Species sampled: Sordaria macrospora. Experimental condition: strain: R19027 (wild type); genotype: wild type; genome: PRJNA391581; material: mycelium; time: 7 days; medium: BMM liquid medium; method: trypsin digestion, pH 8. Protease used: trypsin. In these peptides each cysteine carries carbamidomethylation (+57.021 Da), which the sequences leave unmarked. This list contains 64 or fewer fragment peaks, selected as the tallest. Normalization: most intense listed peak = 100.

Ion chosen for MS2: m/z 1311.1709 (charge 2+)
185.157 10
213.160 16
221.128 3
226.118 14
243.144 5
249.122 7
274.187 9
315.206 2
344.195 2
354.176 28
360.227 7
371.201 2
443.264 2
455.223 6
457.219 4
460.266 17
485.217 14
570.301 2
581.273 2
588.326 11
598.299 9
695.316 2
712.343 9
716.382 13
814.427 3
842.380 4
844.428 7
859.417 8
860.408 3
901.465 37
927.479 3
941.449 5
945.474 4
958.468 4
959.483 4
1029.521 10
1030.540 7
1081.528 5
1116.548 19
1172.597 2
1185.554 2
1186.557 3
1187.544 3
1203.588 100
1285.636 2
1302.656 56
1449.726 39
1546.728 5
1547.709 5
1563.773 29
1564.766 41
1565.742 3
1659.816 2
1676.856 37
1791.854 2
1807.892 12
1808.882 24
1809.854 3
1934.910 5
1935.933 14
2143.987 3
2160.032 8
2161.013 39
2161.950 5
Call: LVFTPQQMLNFVSSQGQQQWVR
Conf.: high, 99%
Modifications: none | Error: +2.0 ppm | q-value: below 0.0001 | Protein match: Uncharacterized protein (SMACR_00508, A0A8S9A3A0) | Position in protein: 458-479
Identified fragments:
- 274.187: y2
- 460.266: y3
- 588.326: y4
- 716.382: y5
- 901.465: y7
- 1029.521: y8
- 1116.548: y9
- 1203.588: y10
- 1302.656: y11
- 1449.726: y12
- 1563.773: y13
- 1676.856: y14
- 1807.892: y15
- 1935.933: y16
- 213.160: b2
- 360.227: b3
- 1186.557: y10-NH3
- 1285.636: y11-NH3
- 1546.728: y13-NH3
- 1659.816: y14-NH3
- 959.483: y16-H2O(2+)
- 443.264: b4-H2O
- 927.479: b8-H2O
- 221.128: int FT-CO
- 226.118: int PQ
- 249.122: int FT
- 354.176: int PQQ
- 455.223: int TPQQ
- 485.217: int PQQM
- 598.299: int PQQML
- 712.343: int PQQMLN
- 1564.766: y13 isotope
- 1808.882: y15 isotope